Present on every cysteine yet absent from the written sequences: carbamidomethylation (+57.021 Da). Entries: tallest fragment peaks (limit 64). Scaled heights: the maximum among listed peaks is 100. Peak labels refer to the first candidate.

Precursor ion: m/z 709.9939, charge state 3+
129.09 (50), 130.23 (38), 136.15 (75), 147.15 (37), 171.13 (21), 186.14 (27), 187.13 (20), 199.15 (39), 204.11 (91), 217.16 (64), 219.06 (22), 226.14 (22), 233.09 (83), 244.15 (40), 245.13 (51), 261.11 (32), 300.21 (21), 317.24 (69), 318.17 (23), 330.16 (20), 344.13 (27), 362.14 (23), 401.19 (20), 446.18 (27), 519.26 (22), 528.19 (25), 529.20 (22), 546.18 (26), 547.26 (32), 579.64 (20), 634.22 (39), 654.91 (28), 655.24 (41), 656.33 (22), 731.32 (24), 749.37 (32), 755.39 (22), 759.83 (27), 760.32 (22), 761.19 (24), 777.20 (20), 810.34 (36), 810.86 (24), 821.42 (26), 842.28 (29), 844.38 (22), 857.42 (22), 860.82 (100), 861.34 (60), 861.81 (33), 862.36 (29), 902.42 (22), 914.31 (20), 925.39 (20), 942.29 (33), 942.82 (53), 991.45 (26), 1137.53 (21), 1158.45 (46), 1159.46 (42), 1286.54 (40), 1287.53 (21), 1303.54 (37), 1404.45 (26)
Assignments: [(147.15, "y1"), (204.11, "y2"), (317.24, "y3"), (656.33, "y6"), (446.18, "y8(2+)"), (1158.45, "y11"), (579.64, "y11(2+)"), (1286.54, "y12"), (759.83, "y14(2+)"), (810.34, "y15(2+)"), (860.82, "y16(2+)"), (942.82, "y17(2+)"), (245.13, "b2"), (842.28, "b7"), (129.09, "y1-H2O"), (186.14, "y2-H2O"), (300.21, "y3-NH3"), (217.16, "a2"), (991.45, "b18(2+) or y18(2+)"), (136.15, "immonium Y"), (1159.46, "y11 13C"), (1287.53, "y12 13C")]
Matches:
- FPYTTTMQGPNYASTEIGK with a sodium ion in place of a proton (+21.982 Da); the site is not settled (confidence 90%)
Protein's organism: Trichodesmium erythraeum
Observed mass: 2126.960 Da

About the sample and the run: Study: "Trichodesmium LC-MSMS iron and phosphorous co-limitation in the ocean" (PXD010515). The sample analysed here came from Trichodesmium erythraeum IMS101. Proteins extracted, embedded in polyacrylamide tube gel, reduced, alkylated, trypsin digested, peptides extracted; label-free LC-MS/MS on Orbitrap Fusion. Recorded for this sample: strain: IMS101. The enzyme used for digestion was trypsin. Instrument used: Orbitrap Fusion. Fragments were measured at unit resolution, so match them within 0.5 m/z.